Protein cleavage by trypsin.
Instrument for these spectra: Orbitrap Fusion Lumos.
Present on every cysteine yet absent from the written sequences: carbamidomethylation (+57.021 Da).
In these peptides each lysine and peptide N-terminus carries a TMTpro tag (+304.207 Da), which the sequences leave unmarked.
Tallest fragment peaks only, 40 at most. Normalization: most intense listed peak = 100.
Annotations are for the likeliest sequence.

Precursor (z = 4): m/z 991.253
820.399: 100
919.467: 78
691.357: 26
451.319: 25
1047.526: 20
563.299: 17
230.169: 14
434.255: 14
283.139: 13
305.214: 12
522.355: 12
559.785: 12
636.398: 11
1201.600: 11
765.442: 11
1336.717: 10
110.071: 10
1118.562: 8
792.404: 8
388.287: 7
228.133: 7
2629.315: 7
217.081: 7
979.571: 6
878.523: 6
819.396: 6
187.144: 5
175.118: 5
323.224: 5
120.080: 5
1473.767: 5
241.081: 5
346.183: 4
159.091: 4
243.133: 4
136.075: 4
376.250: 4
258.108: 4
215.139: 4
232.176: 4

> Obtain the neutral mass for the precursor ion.
Taking the proton mass 1.00728 off the m/z and then multiplying by 4 gives 3960.983 Da.

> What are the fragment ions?
451.32 = y1 +K, 522.36 = y2 +A, 636.40 = y3 +N, 765.44 = y4 +E, 878.52 = y5 +L, 979.57 = y6 +T, 1336.72 = y9 +GNW, 1473.77 = y10 +H, 434.26 = b1 +E, 563.30 = b2 +E, 691.36 = b3 +Q, 820.40 = b4 +E, 919.47 = b5 +V, 1047.53 = b6 +Q, 1118.56 = b7 +A, 1201.60 = b8-H2O, 792.40 = a4, 187.14 = int TL-CO, 215.14 = int TL, 217.08 = int ES, 228.13 = int VQ, 243.13 = int LE, 258.11 = int EQ, 110.07 = immonium H, 159.09 = immonium W, 305.21 = intact tag

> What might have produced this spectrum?
- EEQEVQATLESEEVDLNAGLHGNWTLENAK, 0.99

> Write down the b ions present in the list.
b1, b2, b3, b4, b5, b6 and b7.

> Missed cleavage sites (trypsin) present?
None were missed.

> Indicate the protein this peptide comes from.
ATP-dependent RNA helicase A (Dhx9, O70133), residues 155 to 184.

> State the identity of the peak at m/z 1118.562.
At m/z 1118.562: b7, corresponding to the first 7 residues (EEQEVQA), charge 1+.